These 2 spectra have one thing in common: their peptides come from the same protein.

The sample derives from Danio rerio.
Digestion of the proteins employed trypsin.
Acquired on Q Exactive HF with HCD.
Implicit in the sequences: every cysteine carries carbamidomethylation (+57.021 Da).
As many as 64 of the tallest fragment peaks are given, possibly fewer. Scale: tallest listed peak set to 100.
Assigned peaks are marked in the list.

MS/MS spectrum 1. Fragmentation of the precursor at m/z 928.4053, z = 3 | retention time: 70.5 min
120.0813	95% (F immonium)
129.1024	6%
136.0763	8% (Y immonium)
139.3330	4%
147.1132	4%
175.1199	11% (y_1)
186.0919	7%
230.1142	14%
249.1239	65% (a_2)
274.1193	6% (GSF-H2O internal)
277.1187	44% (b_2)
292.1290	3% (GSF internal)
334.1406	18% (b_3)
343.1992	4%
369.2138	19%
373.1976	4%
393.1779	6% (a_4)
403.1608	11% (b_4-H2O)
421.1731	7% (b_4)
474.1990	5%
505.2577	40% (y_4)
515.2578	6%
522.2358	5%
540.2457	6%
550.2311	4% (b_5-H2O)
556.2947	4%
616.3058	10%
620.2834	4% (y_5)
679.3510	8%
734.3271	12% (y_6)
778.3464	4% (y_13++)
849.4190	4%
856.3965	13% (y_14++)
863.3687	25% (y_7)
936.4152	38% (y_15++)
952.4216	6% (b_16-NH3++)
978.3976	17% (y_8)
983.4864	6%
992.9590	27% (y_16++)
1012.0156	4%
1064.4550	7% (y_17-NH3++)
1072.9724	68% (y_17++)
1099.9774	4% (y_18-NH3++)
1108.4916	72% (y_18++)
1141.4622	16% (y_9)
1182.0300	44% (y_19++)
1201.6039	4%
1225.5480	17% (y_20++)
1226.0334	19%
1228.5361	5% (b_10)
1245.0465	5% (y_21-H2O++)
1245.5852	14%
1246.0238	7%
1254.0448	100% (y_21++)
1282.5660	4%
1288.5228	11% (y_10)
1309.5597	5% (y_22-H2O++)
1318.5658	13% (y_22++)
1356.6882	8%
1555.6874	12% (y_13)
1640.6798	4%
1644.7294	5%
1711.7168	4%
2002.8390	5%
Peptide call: FEGSFACICRPGLFYDENDGCIR
Reliability: 99%

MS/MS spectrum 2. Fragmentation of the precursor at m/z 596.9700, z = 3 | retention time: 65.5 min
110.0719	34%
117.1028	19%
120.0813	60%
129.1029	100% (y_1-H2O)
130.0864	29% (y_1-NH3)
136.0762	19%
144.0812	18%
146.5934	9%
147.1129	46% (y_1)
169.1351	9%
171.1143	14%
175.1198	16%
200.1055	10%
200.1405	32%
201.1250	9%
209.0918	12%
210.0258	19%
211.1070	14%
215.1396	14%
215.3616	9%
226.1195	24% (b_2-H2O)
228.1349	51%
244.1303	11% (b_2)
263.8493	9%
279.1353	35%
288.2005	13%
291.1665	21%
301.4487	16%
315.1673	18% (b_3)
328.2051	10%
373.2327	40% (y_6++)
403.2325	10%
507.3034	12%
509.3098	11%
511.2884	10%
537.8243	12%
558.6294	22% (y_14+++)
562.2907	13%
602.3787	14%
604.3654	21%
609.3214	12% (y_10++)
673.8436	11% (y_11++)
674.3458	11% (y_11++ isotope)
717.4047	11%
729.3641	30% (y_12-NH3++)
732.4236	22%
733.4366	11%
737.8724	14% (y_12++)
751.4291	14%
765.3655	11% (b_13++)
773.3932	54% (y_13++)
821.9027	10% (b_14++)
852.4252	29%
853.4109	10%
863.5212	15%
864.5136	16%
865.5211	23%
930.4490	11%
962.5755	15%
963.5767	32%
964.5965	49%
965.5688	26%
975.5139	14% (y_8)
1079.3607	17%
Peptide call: DKAQEIEDDLRESLK
Reliability: 99%

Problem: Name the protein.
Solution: Mucin 13b, cell surface-associated (muc13b, E7F116).

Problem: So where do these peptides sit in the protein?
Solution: FEGSFACICRPGLFYDENDGCIR (177-199), DKAQEIEDDLRESLK (227-241).

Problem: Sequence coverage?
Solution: Residue count: 38 covered of 506 total (8%).